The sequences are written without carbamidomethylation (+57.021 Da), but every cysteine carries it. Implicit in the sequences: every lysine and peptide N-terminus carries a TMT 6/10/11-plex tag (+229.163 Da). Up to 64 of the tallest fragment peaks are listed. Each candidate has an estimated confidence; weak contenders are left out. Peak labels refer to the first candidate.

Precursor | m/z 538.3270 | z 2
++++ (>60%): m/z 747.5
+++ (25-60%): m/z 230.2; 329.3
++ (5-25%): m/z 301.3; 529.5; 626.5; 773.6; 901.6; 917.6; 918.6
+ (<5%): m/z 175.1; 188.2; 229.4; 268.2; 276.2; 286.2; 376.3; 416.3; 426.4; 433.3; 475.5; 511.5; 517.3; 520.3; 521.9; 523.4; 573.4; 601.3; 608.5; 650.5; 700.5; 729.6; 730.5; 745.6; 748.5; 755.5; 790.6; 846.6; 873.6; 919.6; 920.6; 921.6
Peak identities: 175.1 y1 +R; 747.5 y6; 329.3 b1 +V; 626.5 b4 +PLS; 773.6 b5 +F; 901.6 b6 +Q; 730.5 y6-17; 608.5 b4-18; 301.3 a1; 511.5 a3; 529.5 parent-18(2+); 748.5 y6 13C
ID: VPLSFQR
Certainty: confident, 98%
Formula: C47[13C]4H83N12[15N]O12 | Calculated monoisotopic mass: 1074.6389 Da | Intensity explained: 68% | Cleavages seen: 4 of 6 | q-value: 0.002 | Organism: Homo sapiens | Order not fixed by the main ion series: P2-S4

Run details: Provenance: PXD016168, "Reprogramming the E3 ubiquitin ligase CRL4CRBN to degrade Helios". The analysed material came from Homo sapiens. Protein cleavage by trypsin. The peptide ions were fragmented by CID; the mass spectrometer was Orbitrap Fusion Lumos. Fragment masses are of low resolution, good to about 0.5 m/z.